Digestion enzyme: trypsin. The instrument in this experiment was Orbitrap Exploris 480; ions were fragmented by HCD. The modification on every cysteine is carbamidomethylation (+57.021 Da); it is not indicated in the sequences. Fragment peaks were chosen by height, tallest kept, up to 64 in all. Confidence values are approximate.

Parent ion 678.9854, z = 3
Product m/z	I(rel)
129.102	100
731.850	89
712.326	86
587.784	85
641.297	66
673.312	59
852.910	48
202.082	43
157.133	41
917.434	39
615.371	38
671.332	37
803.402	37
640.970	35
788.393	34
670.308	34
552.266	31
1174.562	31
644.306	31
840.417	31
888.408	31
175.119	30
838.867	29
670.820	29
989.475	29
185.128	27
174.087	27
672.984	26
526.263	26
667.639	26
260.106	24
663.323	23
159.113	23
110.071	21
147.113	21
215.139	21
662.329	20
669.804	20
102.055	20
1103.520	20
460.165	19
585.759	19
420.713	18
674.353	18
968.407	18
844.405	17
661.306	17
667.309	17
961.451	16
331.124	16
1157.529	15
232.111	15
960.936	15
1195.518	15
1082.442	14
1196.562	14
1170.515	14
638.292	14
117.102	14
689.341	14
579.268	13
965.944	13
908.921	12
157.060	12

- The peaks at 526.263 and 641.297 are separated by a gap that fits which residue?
  The peaks are 115.034 apart, matching aspartate (D) with residue mass 115.027.

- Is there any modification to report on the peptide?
  No reportable modification.

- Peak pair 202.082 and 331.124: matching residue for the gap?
  The match is glutamate (E): gap 129.042, residue mass 129.043.

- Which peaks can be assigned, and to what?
  y12++	731.850
y6+	712.326
y5+	641.297
precursor-NH3+++	673.312
y14++	852.910
b2+	202.082
y15++	917.434
y16+++	640.970
y13++	788.393
y7+	840.417
y1+	175.119
a2+	174.087
precursor-H2O+++	672.984
y4+	526.263
y11++	663.323
imm H	110.071
imm E	102.055
b4+	460.165
y7++	420.713
b8+	968.407
y14-NH3++	844.405
b3+	331.124
y16++	960.936
b10+	1195.518
b9+	1082.442
y15-NH3++	908.921

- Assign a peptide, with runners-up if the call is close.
  #1 NSEEIHEENLKADSYTR, 99%